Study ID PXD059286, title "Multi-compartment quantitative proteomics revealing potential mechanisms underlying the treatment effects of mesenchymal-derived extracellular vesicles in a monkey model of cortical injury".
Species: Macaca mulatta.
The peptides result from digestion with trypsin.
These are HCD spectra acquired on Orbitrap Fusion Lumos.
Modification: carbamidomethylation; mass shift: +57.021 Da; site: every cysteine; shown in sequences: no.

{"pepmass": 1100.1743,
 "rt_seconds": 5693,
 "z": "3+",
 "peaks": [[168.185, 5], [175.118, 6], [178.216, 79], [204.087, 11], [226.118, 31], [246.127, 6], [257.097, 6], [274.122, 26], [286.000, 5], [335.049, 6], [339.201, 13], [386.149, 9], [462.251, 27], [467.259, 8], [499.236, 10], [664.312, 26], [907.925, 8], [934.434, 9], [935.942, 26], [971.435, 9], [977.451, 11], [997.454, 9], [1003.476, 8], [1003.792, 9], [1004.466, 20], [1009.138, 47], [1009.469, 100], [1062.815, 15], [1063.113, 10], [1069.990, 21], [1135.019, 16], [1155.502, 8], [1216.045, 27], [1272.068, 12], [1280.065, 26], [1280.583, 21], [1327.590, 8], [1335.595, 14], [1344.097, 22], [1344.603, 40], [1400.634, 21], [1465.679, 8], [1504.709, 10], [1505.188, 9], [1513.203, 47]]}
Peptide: ICPQLQQYEMHGPEGLRVGYYDSDVMGR
Est. probability: 0.90
Alternative assignments: none in contention
Chemical formula: C142H216N40O45S3 | Calculated monoisotopic mass: 3297.5005 Da | Mass error: +0.2 ppm | Matched intensity: 64% | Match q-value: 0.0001
Peak annotations: 175.118 -> y1, 246.127 -> a2, 274.122 -> b2, 339.201 -> internal PQL, 386.149 -> internal CPQ, 462.251 -> y4, 467.259 -> internal PQLQ, 499.236 -> b4, 664.312 -> y6, 935.942 -> y17^2+, 1004.466 -> y18^2+, 1009.138 -> y26^3+, 1009.469 -> y26^3+ 13C, 1069.990 -> y19^2+, 1216.045 -> y21^2+, 1280.065 -> y22^2+, 1335.595 -> y23-NH3^2+, 1344.097 -> y23^2+, 1344.603 -> y23^2+ 13C, 1400.634 -> y24^2+, 1504.709 -> y26-NH3^2+, 1513.203 -> y26^2+